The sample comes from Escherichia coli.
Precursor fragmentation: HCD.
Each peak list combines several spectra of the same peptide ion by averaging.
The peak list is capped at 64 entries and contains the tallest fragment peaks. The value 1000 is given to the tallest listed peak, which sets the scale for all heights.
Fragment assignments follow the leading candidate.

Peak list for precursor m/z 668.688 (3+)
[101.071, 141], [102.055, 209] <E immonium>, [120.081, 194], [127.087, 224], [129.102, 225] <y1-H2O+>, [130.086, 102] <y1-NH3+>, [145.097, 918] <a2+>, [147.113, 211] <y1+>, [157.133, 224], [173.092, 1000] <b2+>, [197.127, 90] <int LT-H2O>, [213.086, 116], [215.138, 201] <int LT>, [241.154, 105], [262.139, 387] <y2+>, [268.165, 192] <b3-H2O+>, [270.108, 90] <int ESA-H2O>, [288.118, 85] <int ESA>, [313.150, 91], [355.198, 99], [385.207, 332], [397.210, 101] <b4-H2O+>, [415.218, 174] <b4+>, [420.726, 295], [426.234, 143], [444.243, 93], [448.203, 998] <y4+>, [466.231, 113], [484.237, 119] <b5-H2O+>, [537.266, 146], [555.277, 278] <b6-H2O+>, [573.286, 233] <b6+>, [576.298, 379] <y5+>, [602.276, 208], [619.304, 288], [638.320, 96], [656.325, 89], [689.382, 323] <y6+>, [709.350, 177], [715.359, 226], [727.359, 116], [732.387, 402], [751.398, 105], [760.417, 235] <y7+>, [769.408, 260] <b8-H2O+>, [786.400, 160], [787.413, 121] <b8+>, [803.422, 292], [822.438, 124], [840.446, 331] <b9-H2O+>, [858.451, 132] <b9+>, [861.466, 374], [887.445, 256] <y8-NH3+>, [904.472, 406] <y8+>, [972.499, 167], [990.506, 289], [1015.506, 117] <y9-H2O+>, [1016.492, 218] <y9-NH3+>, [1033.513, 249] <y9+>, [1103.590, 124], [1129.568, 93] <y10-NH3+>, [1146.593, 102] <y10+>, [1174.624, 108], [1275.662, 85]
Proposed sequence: TAIESALTALET(+43.01)ALKGEDK (99%)
PTMs: carbamylation on T12
Monoisotopic mass: 2003.0423 Da
Share of listed intensity explained: 61%
Protein's organism: Escherichia coli
Residues whose order the peaks leave open: T1-A2, I3-E4, S5-A6, L7-T8, G16-E17